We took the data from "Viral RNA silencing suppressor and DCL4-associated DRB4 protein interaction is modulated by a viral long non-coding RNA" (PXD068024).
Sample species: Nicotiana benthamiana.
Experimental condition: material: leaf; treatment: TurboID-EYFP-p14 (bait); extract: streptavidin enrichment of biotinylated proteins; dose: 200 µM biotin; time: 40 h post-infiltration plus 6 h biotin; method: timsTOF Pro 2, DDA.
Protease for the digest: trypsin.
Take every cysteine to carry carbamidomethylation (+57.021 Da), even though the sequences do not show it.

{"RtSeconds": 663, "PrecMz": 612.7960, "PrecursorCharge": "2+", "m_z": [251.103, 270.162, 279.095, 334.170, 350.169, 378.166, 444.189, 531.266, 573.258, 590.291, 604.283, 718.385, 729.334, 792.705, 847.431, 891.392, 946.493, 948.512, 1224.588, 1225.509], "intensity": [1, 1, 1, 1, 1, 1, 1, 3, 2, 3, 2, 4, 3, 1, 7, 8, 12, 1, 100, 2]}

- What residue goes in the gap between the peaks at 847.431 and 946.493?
  A difference of 99.062 is observed; it matches valine (V), residue mass 99.068.

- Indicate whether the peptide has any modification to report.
  Modifications to report: none.

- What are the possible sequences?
  YDVEKQEWK, 99%

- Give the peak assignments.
  a2 at 251.10; b2 at 279.10; a3 at 350.17; b3 at 378.17; internal QEW at 444.19; y8²⁺ at 531.27; y4-NH3 at 573.26; y4 at 590.29; precursor-NH3²⁺ at 604.28; y5 at 718.39; y6 at 847.43; y7 at 946.49; precursor at 1224.59

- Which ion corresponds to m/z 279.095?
  mz=279.095; ion=b2; description=the first 2 residues (YD), charge 1+

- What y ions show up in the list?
  y4, y5, y6, y7 and y8.

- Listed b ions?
  b2 and b3.